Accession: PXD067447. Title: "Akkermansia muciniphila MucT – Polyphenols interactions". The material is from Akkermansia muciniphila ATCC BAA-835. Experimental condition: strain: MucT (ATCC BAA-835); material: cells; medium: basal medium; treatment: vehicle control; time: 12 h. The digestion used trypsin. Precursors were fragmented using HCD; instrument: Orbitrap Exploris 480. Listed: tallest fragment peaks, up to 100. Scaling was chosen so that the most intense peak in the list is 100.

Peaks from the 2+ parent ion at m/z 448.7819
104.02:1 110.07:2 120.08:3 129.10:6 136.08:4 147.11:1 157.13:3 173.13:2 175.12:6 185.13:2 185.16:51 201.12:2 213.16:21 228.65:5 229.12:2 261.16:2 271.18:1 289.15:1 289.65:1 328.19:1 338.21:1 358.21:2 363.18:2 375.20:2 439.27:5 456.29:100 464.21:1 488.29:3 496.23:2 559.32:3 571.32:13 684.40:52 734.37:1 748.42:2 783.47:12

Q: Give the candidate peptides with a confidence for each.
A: IVLDPALR
P(correct): 99%

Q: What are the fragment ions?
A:
- y4, 456.29
- y6, 684.40
- a2, 185.16
- b2, 213.16
- y5, 571.32
- y7, 783.47
- y1, 175.12
- y4++, 228.65
- y4-NH3, 439.27
- internal-AL-CO, 157.13
- internal-AL, 185.13
- internal-LD-CO, 201.12
- internal-LD, 229.12
- y2-NH3, 271.18
- internal-VLD, 328.19

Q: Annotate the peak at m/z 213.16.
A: The ion b2 gives the peak at m/z 213.16; it corresponds to the first 2 residues (IV), charge 1+.

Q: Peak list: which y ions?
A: y1, y4, y5, y6 and y7.

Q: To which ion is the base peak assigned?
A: For m/z 456.29, the assignment is y4: the last 4 residues (PALR), charge 1+.